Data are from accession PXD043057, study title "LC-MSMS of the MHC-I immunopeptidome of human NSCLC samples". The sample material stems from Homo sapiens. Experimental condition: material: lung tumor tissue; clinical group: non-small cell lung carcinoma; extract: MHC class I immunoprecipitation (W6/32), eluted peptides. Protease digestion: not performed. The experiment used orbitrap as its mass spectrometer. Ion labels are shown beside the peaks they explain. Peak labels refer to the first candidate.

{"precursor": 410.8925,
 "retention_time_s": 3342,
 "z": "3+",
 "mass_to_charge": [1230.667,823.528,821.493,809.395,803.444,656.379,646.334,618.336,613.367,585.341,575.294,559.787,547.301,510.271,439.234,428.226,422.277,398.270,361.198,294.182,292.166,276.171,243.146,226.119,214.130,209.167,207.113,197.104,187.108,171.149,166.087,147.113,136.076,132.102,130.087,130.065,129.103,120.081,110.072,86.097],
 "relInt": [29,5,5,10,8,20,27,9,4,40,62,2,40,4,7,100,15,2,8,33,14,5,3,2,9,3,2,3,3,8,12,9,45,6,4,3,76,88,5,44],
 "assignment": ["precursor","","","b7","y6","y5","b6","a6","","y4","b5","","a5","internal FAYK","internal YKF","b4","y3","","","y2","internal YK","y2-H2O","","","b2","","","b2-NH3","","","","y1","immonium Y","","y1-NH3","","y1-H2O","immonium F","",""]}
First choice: GRVDFAYKFK
Posterior probability: 0.99
Formula: C59H87N15O14
Monoisotopic mass: 1229.6557 Da
Precursor error: -0.0 ppm
Order taken from the database: G1-R2, V3-D4